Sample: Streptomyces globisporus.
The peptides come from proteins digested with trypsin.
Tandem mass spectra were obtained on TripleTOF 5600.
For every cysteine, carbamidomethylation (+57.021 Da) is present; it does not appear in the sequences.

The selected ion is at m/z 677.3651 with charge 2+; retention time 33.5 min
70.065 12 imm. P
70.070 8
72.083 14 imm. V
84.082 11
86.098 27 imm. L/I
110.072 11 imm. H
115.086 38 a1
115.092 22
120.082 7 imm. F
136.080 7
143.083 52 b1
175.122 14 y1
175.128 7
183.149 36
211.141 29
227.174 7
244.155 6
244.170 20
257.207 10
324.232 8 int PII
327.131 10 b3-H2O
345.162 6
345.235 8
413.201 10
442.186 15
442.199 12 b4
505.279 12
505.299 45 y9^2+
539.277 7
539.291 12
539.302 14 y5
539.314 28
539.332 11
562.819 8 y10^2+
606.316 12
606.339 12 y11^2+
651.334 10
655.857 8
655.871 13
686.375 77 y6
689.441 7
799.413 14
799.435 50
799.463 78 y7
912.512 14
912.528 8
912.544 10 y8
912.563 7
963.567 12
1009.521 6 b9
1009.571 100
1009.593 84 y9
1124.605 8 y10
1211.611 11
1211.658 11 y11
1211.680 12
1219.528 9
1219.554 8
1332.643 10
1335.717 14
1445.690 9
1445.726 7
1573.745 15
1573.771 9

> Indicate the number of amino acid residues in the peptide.
A total of 12 residues.

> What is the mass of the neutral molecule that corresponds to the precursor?
The m/z less the proton mass (1.00728), all multiplied by 2, is 1352.716 Da.

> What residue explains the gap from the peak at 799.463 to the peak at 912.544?
The two peaks differ by 113.081; this matches leucine or isoleucine (L/I), residue mass 113.084.

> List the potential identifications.
[Carbamyl]-VSDPIIFGHAVR (85%)

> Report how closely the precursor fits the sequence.
The expected m/z is 677.3673, making the error -3.3 ppm.

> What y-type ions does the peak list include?
y1, y5, y6, y7, y8, y9, y10 and y11.